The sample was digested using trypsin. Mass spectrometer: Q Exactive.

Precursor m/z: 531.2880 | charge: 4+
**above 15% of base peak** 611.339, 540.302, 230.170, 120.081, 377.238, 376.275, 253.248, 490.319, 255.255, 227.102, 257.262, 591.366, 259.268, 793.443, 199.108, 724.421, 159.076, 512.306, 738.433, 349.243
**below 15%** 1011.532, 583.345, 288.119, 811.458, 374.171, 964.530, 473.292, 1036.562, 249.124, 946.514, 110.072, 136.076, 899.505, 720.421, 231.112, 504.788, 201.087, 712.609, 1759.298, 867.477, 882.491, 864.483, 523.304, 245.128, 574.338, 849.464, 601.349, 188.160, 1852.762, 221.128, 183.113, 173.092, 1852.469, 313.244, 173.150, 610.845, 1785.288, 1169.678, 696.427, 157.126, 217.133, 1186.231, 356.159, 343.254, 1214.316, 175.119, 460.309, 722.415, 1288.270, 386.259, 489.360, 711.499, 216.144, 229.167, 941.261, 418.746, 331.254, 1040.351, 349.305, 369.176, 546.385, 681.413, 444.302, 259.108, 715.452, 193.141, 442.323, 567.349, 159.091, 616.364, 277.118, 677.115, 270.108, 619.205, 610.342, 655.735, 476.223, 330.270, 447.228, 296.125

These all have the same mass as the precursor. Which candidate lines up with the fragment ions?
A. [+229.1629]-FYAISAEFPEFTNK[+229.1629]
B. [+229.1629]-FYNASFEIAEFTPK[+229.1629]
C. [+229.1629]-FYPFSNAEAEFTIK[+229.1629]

A = [+229.1629]-FYAISAEFPEFTNK[+229.1629].

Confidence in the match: 0.99
What each peak is:
F immonium 120.081
Y immonium 136.076
internal SA 159.076
internal AE-CO 173.092
internal PE-CO 199.108
internal AE 201.087
internal FP-CO 217.133
internal FT-CO 221.128
internal PE 227.102
tag ion 230.170
internal FT-H2O 231.112
internal FP 245.128
internal FT 249.124
internal EF-H2O 259.108
internal SAE-H2O 270.108
internal EF 277.118
internal SAE 288.119
a1 349.243
internal EFP-H2O 356.159
internal EFP 374.171
y1 376.275
b1 377.238
y2-NH3 473.292
y2 490.319
a2 512.306
b2 540.302
y3-NH3 574.338
a3 583.345
y3 591.366
b3 611.339
a4 696.427
y4-H2O 720.421
b4 724.421
y4 738.433
b5-H2O 793.443
b5 811.458
y5-H2O 849.464
b6-H2O 864.483
y5 867.477
b6 882.491
y6-H2O 946.514
y6 964.530
b7 1011.532